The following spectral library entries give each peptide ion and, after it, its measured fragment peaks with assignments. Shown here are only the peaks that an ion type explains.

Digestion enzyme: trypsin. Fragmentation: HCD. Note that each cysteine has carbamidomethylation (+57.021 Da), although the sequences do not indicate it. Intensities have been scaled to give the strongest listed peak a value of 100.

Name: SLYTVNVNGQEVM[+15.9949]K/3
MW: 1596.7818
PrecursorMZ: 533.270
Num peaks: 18
129.1026 15 y1-H2O
130.0869 9 y1-NH3
136.0759 44 imm(Y)
147.1131 15 y1
173.1288 100 a2
201.1235 27 b2
294.1476 18 y2
315.1666 7 int(TVN)
346.1780 7 b3-H2O
364.1871 7 b3
393.2192 8 y3
447.2253 12 b4-H2O
522.2604 9 y4
546.2955 7 b5-H2O
643.3425 10 y6-CH4SO
707.3369 15 y6
757.3843 13 y7-CH4SO
821.3805 15 y7
Posterior probability: 0.99

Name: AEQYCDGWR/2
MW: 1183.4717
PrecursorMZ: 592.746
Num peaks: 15
84.0452 62 imm(E-H2O)
101.0716 99 imm(Q)
102.0556 57 imm(E)
133.0433 18 imm(C(cam))
136.0761 43 imm(Y)
173.0924 100 a2
175.1194 51 y1
201.0874 61 b2
329.1460 15 b3
418.2204 82 y3
483.6984 25 y7-H2O 2+
533.2479 33 y4
693.2773 58 y5
856.3411 71 y6
984.4022 37 y7
Posterior probability: 0.99

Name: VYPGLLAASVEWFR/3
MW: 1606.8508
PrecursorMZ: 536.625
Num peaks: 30
120.0811 16 imm(F)
127.0868 8 int(PG-CO)
136.0759 100 imm(Y)
155.0816 50 int(PG)
159.0917 12 imm(W)
159.1127 18 int(SV-CO)
175.1191 33 y1
187.1079 7 int(SV)
235.1442 69 a2
263.1389 16 b2
268.1657 69 int(PGL)
305.1607 11 y2-NH3
322.1881 18 y2
381.2494 26 int(PGLL)
452.2857 21 int(PGLLA)
491.2404 7 y3-NH3
508.2678 56 y3
523.3247 10 int(PGLLAA)
530.2951 7 b5
619.2977 11 y4-H2O
637.3094 95 y4
643.3830 10 b6
714.4183 7 b7
736.3767 26 y5
823.4108 46 y6
894.4476 35 y7
947.4739 8 y8-H2O
965.4835 37 y8
1078.5710 17 y9
1248.6677 9 y11
Posterior probability: 0.99